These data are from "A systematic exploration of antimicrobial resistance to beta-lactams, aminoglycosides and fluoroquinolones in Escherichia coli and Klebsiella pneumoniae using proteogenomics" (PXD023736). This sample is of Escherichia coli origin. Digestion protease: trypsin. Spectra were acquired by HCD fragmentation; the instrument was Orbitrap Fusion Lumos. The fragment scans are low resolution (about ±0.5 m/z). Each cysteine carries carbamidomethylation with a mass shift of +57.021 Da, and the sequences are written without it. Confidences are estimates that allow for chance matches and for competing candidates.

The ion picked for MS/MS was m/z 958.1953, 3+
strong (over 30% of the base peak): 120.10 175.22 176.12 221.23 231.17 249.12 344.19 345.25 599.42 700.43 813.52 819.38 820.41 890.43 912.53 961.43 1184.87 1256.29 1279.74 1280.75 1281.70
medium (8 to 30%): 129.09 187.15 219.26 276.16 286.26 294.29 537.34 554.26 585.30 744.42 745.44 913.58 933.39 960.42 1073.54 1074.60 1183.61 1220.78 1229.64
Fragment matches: y1 (175.22), y5 (599.42), y6 (700.43), y7 (813.52), y8 (912.53), y11 (1183.61), y12 (1280.75), y17++ (933.39), y22++ (1184.87), y23++ (1220.78), y24++ (1256.29), b2 (249.12), b3-H2O (344.19), a2 (221.23), imm F (120.10), y8 iso1 (913.58), y12 iso1 (1281.70)
Best candidate: FTIAASFGNVHGVYKPGN[Deamidated]VVLTPTILR
Reliability: long shot, 35%
Could also be: none in contention